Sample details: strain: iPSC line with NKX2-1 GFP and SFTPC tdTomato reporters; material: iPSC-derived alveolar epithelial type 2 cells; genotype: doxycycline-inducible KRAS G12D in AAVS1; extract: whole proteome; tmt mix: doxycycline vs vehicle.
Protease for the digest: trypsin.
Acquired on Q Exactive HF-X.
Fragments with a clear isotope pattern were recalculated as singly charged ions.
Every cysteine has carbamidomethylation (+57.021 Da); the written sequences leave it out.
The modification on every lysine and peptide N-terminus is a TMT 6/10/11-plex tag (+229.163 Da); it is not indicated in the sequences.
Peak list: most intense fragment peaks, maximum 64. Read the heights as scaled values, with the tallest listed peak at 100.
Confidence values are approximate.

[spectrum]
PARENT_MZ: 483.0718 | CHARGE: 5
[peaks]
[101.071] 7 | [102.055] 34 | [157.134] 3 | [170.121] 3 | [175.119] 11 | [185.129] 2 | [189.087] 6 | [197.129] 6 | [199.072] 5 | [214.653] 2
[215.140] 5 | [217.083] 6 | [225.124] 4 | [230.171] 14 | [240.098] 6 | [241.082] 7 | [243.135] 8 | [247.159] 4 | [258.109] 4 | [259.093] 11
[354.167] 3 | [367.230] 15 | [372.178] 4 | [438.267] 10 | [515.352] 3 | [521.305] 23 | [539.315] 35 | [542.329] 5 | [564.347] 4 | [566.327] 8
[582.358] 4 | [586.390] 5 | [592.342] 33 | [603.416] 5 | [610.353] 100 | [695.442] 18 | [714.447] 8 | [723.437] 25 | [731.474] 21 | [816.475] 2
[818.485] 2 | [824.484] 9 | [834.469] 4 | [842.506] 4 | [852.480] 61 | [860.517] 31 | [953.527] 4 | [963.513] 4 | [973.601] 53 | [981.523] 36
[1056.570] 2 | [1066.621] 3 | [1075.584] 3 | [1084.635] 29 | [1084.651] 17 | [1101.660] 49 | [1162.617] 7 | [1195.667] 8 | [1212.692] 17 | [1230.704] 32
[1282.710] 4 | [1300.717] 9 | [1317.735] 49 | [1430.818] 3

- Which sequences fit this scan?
  HATALEELSEQLEQAKR
Match confidence: very high, 99%
Competing matches: -

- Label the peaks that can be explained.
  101.071 is immonium Q, 102.055 is immonium E, 157.134 is internal AL-CO, 175.119 is y1, 185.129 is internal AL, 189.087 is internal SE-CO, 199.072 is internal SE-H2O, 215.140 is internal LE-CO, 217.083 is internal SE, 225.124 is internal LE-H2O, 230.171 is whole tag, 240.098 is internal EQ-H2O, 241.082 is internal EE-H2O, 243.135 is internal LE, 258.109 is internal EQ, 259.093 is internal EE, 354.167 is internal LEE-H2O, 367.230 is b1, 372.178 is internal LEE, 438.267 is b2, 515.352 is y2-NH3, 521.305 is b3-H2O, 539.315 is b3, 542.329 is y7-H2O^2, 582.358 is a4, 586.390 is y3-NH3, 592.342 is b4-H2O, 603.416 is y3, 610.353 is b4, 695.442 is a5, 714.447 is y4-NH3, 723.437 is b5, 731.474 is y4, 824.484 is a6, 834.469 is b6-H2O, 842.506 is y5-H2O, 852.480 is b6, 860.517 is y5, 953.527 is a7, 963.513 is b7-H2O, 973.601 is y6, 981.523 is b7, 1084.635 is y7-NH3, 1101.660 is y7, 1212.692 is y8-H2O, 1230.704 is y8, 1300.717 is y9-NH3, 1317.735 is y9, 1430.818 is y10

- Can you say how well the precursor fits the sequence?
  Theoretical m/z 483.0717; mass error +0.2 ppm.

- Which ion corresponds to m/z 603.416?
  The signal at m/z 603.416 corresponds to y3, namely the last 3 residues (AKR), charge 1+.

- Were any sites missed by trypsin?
  1 skipped, after K16.

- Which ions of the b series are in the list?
  b1, b2, b3, b4, b5, b6 and b7.